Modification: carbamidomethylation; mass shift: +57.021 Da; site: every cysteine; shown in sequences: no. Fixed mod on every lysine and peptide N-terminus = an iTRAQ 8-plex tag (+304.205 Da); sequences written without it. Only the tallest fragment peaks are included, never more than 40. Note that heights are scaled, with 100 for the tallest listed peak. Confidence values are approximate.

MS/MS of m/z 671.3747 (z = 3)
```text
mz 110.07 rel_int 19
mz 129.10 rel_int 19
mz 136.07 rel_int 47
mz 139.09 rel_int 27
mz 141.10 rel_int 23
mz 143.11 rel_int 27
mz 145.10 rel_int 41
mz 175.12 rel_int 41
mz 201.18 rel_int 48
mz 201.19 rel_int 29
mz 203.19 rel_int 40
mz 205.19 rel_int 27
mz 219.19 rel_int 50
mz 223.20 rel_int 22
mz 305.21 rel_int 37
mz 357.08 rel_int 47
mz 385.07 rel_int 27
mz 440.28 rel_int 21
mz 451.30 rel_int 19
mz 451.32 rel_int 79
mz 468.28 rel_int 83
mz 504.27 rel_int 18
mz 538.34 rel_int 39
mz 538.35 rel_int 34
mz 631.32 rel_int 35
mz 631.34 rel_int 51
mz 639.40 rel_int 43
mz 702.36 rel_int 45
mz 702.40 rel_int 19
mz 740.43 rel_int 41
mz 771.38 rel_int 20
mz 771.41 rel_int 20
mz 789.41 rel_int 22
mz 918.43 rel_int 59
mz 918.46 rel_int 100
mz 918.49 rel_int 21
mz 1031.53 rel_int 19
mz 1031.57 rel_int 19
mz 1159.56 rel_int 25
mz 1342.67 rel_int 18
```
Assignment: YYASEIAGLTTSK (confident)
PTMs: only the fixed ones; Error: -3.2 ppm; Bonds covered: 10 of 12; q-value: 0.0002; Protein's organism: Felis catus; Neutral mass: 2011.102 Da; Stretches of unproven order: A7-L9
Ion assignments: immonium Y = 136.07, whole tag = 305.21, a1 = 440.28, y1 = 451.32, b1 = 468.28, y2 = 538.35, b2 = 631.34, y3 = 639.40, b3 = 702.36, y4 = 740.43, b4-H2O = 771.41, b4 = 789.41, b5 = 918.46, b6 = 1031.53

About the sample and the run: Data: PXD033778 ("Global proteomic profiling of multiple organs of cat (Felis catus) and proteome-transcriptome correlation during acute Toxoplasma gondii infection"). This sample is of Felis catus origin. Sample conditions: time: 7 days post-infection. The digestion used trypsin. Data acquired on TripleTOF 5600.